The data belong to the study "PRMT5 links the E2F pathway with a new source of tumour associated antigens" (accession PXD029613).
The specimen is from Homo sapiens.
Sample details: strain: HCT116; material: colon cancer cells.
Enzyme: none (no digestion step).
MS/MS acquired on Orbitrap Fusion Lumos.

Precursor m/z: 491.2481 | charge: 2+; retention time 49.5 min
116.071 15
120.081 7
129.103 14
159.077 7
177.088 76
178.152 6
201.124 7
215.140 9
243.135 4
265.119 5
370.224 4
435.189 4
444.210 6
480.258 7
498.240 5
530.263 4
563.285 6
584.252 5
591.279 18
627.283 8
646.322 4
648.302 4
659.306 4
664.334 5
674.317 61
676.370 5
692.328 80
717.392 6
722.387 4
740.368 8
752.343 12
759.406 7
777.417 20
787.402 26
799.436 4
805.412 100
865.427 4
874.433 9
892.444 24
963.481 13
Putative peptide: KEGEFTLSA
Conf.: 0.99
Modifications: none | Chemical formula: C43H68N10O16 | Intensity explained: 75% | Bond coverage: 5 of 8 | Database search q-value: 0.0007 | Protein: Myosin phosphatase Rho-interacting protein (MPRIP, Q6WCQ1) | Residues: 457-465 | Species: Homo sapiens | Measured neutral mass: 980.482 Da | Order not fixed by the main ion series: K1-E4
Ions assigned: imm F (120.08); y2-H2O (159.08); y2 (177.09); int LS (201.12); int TL (215.14); int GEFT (435.19); b4 (444.21); a5 (563.29); b5 (591.28); a6 (664.33); b6-H2O (674.32); b6 (692.33); a7 (777.42); b7-H2O (787.40); b7 (805.41); b8-H2O (874.43); b8 (892.44)